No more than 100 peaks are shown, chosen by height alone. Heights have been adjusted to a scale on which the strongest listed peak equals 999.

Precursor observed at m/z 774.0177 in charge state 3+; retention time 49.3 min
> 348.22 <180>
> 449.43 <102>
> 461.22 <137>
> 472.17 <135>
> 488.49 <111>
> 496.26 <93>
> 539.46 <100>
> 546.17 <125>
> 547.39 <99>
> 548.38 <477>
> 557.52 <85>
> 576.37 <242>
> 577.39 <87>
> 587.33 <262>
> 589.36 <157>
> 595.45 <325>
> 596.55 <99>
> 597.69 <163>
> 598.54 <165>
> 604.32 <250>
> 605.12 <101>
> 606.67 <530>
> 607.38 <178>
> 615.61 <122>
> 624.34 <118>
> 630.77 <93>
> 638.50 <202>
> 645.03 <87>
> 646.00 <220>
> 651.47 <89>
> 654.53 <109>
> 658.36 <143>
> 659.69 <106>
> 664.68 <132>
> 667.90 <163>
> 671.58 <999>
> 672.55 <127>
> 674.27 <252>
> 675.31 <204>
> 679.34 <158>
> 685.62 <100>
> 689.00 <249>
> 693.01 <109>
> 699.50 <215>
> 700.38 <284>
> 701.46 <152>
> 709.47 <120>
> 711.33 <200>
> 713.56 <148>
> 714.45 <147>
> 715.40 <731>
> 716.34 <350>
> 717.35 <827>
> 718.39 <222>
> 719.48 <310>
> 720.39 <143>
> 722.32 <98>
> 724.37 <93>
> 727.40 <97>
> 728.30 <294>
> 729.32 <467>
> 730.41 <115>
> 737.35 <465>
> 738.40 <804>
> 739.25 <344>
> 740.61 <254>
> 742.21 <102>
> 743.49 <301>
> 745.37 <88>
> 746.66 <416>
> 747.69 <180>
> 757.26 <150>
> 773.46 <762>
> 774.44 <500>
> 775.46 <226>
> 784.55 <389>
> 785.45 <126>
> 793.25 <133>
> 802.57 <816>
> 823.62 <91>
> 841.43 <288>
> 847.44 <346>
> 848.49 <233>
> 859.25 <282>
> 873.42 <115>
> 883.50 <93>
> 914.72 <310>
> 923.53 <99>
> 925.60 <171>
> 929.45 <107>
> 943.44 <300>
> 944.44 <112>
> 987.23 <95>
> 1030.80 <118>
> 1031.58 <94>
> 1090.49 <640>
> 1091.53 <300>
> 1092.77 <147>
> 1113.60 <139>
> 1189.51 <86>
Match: QTNLM(ox)LPESTVY(ph)GDVDLSNK
Reliability: near certain
PTMs: oxidation on M5 and phosphorylation on Y12 | Share of listed intensity explained: 28% | Bond coverage: 11 of 19 | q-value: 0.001 | Protein's organism: Homo sapiens | Order taken from the database: Q1-M5, P7-E8, G13-D14, S18-K20
Interpreted peaks: 348.22 (y3+); 461.22 (y4+); 576.37 (y5+); 847.44 (y8+); 1090.49 (y9+); 1189.51 (y10+); 595.45 (y10++); 646.00 (y11++); 802.57 (y14++); 604.32 (b5+); 717.35 (b6+); 943.44 (b8+); 737.35 (b12++); 823.62 (b14++); 987.23 (b17++); 700.38 (b6-NH3+); 577.39 (y5+ isotope); 605.12 (b5+ isotope); 701.46 (b6-NH3+ isotope); 718.39 (b6+ isotope); 848.49 (y8+ isotope); 944.44 (b8+ isotope); 1091.53 (y9+ isotope)

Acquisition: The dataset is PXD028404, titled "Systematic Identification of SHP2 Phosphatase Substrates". The analysed material came from Homo sapiens. Recorded for this sample: strain: HEK293 SHP2 knockout; material: cells; genotype: wild-type SHP2; treatment: EGF; extract: global, PT66 phosphotyrosine antibody and PolyMAC enrichment. Protein cleavage by trypsin. Acquisition details: instrument LTQ Orbitrap Velos, fragmentation CID. MS2 resolution: low (0.5 m/z tolerance).